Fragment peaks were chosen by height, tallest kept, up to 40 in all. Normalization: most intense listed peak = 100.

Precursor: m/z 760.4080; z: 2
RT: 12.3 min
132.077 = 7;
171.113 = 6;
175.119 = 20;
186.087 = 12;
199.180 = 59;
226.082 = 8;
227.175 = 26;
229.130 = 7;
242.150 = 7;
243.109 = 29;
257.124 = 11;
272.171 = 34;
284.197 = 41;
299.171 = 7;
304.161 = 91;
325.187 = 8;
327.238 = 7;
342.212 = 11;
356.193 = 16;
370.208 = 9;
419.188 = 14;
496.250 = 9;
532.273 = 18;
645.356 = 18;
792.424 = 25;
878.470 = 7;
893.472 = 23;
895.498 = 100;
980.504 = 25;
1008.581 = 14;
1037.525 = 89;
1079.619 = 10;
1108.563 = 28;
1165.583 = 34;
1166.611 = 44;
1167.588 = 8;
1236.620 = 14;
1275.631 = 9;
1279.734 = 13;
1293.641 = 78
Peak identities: y(1) at 175.119; y(2) at 304.161; y(3) at 419.188; y(4) at 532.273; y(5) at 645.356; y(6) at 792.424; y(7) at 893.472; y(8) at 980.504; y(9) at 1037.525; y(10) at 1108.563; y(11) at 1165.583; y(12) at 1236.620; y(13) at 1293.641; b(2) at 227.175; b(3) at 284.197; y(13)-18 at 1275.631; a(2) at 199.180; int LG at 171.113; int GAG at 186.087; int LGA at 242.150; int GAGA at 257.124; int LGAG at 299.171
Possible sequences:
1. LLGAGAGSTFIIDER: very high
Mods: none
Mass error: -1.8 ppm
Matched intensity: 66%
Measured neutral mass: 1518.801 Da
Residues whose order the peaks leave open: none

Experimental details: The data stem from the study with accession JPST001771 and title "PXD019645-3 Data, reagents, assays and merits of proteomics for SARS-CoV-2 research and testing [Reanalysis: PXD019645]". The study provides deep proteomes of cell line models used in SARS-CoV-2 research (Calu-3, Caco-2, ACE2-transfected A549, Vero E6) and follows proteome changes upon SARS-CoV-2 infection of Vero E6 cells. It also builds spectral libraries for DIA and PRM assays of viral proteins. Sample conditions: material: cells. Peptides were generated by digestion with trypsin. MS instrument: Orbitrap Fusion Lumos.